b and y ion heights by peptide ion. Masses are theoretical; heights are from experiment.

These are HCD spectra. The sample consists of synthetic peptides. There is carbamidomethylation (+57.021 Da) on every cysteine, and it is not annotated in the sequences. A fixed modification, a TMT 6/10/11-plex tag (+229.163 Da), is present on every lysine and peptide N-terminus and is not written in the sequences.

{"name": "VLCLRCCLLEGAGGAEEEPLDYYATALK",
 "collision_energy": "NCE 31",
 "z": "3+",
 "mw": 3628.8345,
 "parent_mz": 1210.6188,
 "mass": [329.239, 376.276, 442.323, 489.360, 560.397, 652.846, 661.445, 692.390, 709.388, 732.482, 773.909, 802.420, 837.938, 866.449, 894.960, 895.545, 930.478, 995.000, 1058.608, 1059.521, 1124.042, 1173.635, 1229.110, 1286.624, 1368.156, 1383.772, 1417.768, 1449.687, 1512.815, 1546.811, 1641.857],
 "I": [13, 41, 8, 26, 18, 4, 28, 17, 4, 32, 28, 7, 9, 10, 11, 27, 18, 28, 43, 38, 100, 16, 12, 54, 14, 49, 6, 12, 8, 9, 7],
 "ann": ["b1", "y1", "b2", "y2", "y3", "b8 2+", "y4", "y10 2+", "b9 2+", "y5", "b10 2+", "b11 2+", "b12 2+", "b13 2+", "b14 2+", "y6", "b15 2+", "b16 2+", "y7", "b17 2+", "b18 2+", "y8", "b20 2+", "b21 2+", "b22 2+", "y10", "b9", "b23 2+", "y11", "b10", "y12"]}

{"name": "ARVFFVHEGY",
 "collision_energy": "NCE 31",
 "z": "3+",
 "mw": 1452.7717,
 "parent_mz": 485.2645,
 "mass": [182.081, 229.158, 239.103, 301.207, 352.226, 425.760, 475.295, 505.204, 543.824, 608.345, 636.856, 751.341, 850.514, 949.582],
 "I": [23, 3, 12, 3, 3, 25, 100, 4, 71, 12, 11, 2, 13, 33],
 "ann": ["y1", "b2 2+", "y2", "b1", "b4 2+", "b5 2+", "b6 2+", "y4", "b7 2+", "b8 2+", "b9 2+", "y6", "b5", "b6"]}

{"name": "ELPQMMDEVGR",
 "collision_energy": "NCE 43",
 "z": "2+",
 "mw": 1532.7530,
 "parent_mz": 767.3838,
 "mass": [175.119, 232.140, 359.213, 460.251, 472.297, 569.350, 575.278, 697.408, 706.319, 828.449, 837.359, 959.489, 965.418, 1062.471, 1074.516, 1175.555, 1203.559],
 "I": [28, 10, 100, 43, 41, 3, 5, 22, 4, 8, 6, 2, 2, 19, 5, 7, 2],
 "ann": ["y1", "y2", "b1", "y4", "b2", "b3", "y5", "b4", "y6", "b5", "y7", "b6", "y8", "y9", "b7", "y10", "b8"]}